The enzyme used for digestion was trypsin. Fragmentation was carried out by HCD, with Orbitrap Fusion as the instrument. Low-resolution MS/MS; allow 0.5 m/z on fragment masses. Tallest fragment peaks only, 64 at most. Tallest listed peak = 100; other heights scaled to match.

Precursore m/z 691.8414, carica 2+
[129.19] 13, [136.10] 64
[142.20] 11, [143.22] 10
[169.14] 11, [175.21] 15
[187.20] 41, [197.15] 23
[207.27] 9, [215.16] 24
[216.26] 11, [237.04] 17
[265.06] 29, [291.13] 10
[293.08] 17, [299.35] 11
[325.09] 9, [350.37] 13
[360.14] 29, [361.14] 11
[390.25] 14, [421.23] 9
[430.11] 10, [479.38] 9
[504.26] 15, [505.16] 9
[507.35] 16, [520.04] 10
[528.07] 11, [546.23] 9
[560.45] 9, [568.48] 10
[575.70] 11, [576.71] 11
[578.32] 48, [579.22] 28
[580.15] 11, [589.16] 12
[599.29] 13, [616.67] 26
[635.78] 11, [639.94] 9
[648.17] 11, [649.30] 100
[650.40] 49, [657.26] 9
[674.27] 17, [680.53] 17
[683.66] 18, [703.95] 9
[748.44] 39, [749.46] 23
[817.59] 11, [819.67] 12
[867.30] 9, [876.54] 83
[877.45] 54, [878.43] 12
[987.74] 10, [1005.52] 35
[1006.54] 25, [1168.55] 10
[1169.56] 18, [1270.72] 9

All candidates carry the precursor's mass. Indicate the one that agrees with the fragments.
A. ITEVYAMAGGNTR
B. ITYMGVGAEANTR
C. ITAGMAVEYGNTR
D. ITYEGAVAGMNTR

Chosen: D (ITYEGAVAGMNTR).

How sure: almost certain
Annotation:
649.30,y6
876.54,y9
136.10,imm Y
877.45,y9 13C
650.40,y6 13C
578.32,y5
187.20,a2
748.44,y7
1005.52,y10
1006.54,y10 13C
215.16,b2
197.15,b2-H2O
749.46,y7 13C
507.35,b4
175.21,y1
504.26,y4-NH3
390.25,y3
1168.55,y11
479.38,a4
546.23,b5-H2O